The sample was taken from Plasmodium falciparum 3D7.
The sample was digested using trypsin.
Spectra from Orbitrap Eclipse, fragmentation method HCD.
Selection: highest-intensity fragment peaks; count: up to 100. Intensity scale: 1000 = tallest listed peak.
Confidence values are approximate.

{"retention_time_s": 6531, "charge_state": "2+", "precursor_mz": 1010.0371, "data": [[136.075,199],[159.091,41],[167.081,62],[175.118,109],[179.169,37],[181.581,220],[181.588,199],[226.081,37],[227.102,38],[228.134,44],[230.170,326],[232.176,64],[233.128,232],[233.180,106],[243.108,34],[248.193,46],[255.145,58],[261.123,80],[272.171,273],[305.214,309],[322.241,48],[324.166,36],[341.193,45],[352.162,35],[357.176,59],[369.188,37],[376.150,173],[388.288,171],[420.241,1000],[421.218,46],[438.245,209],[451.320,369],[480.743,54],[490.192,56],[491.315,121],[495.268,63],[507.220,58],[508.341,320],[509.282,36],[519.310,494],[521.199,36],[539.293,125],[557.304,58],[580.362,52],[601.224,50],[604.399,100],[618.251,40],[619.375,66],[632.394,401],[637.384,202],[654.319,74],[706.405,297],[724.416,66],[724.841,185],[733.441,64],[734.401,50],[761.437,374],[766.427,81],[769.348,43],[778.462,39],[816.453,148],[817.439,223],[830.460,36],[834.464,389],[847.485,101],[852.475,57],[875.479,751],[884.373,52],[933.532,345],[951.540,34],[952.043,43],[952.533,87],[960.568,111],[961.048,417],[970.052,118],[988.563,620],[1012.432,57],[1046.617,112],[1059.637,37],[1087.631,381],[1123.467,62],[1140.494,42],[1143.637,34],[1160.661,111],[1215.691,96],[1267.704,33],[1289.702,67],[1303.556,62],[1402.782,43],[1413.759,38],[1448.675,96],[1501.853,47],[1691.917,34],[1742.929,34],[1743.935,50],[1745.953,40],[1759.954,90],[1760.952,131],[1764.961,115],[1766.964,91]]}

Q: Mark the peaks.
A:
m/z 451.320: y1
m/z 508.341: y2
m/z 637.384: y3
m/z 420.241: b1
m/z 519.310: b2
m/z 632.394: b3
m/z 761.437: b4
m/z 875.479: b5
m/z 988.563: b6
m/z 1087.631: b7
m/z 1215.691: b8
m/z 619.375: y3-H2O
m/z 706.405: y4-H3PO4
m/z 834.464: y5-H3PO4
m/z 933.532: y6-H3PO4
m/z 1046.617: y7-H3PO4
m/z 1160.661: y8-H3PO4
m/z 1289.702: y9-H3PO4
m/z 1402.782: y10-H3PO4
m/z 1501.853: y11-H3PO4
m/z 1413.759: b10-H3PO4
m/z 491.315: a2
m/z 604.399: a3
m/z 733.441: a4
m/z 847.485: a5
m/z 960.568: a6
m/z 1059.637: a7
m/z 961.048: parent-H3PO4 2+
m/z 228.134: internal-NL
m/z 357.176: internal-LEN
m/z 305.214: intact tag

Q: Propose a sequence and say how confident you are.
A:
  [TMTpro]-DVLENLVQS[Phospho]EGK[TMTpro] - confident

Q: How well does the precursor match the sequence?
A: Using the theoretical m/z of 1010.0364, one obtains an error of +0.7 ppm.